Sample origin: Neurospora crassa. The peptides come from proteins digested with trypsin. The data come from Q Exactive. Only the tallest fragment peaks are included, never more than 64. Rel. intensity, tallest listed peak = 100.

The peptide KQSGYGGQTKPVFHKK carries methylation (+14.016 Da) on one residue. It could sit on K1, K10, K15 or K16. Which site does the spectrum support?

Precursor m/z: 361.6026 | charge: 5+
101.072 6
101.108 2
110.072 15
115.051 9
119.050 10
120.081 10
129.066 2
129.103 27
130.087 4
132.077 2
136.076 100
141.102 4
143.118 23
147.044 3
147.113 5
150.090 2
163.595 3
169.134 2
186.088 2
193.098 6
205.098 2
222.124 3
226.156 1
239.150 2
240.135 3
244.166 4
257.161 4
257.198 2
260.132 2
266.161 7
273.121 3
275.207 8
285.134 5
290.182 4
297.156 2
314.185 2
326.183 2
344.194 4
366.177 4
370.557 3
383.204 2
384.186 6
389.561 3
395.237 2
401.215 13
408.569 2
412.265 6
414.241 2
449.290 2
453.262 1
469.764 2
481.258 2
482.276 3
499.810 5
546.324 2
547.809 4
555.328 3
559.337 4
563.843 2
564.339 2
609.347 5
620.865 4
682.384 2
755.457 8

site: K10 | peptide: KQSGYGGQTK[Methyl]PVFHKK. Ion(s) y2 at 275.207, y3 at 412.265 and y6 at 755.457: match for K10, no match for K15. y2 at 275.207, y3 at 412.265 and y6 at 755.457: consistent with K10, not with K16. K10 accounts for b4 at 401.215, y8++ at 499.810 and y11++ at 620.865, which K1 cannot do.

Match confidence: high, 90%
Fragment assignments:
147.113,y1
275.207,y2
412.265,y3
559.337,y4
755.457,y6
449.290,y7++
499.810,y8++
563.843,y9++
395.237,y10+++
620.865,y11++
414.241,y11+++
257.161,b2
344.194,b3
401.215,b4
129.103,y1-H2O
130.087,y1-NH3
257.198,y2-H2O
555.328,y9-NH3++
239.150,b2-H2O
240.135,b2-NH3
120.081,b2-H2O++
326.183,b3-H2O
163.595,b3-H2O++
383.204,b4-H2O
384.186,b4-NH3
101.108,a1
115.051,int. GG
186.088,int. GQ
226.156,int. TK[Methyl]-H2O
244.166,int. TK[Methyl]
266.161,int. HK
273.121,int. QSG
285.134,int. FH
481.258,int. PVFH
609.347,int. PVFHK
101.072,imm. Q
110.072,imm. H
136.076,imm. Y